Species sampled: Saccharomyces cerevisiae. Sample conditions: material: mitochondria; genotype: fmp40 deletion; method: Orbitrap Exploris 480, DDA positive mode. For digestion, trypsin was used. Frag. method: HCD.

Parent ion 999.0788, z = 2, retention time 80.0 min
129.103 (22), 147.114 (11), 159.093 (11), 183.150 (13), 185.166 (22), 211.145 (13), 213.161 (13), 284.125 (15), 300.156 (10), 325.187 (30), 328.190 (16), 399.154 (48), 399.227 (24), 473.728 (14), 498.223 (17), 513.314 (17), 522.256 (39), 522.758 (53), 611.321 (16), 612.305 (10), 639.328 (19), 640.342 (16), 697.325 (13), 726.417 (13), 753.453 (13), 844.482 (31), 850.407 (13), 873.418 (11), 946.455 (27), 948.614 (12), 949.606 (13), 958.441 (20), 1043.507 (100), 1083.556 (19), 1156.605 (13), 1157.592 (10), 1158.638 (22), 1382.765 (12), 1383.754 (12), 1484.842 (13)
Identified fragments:
| m/z | ion |
|---|---|
| 147.11 | y1 |
| 844.48 | y8 |
| 1158.64 | y11 |
| 1484.84 | y15 |
| 726.42 | b9 |
| 129.10 | y1-H2O |
| 325.19 | b4-H2O |
Proposed peptide: GLTAGLAAAIVSQPADTLLSK
Match confidence: fair, 70%
Runners-up: other (speculative, 30%)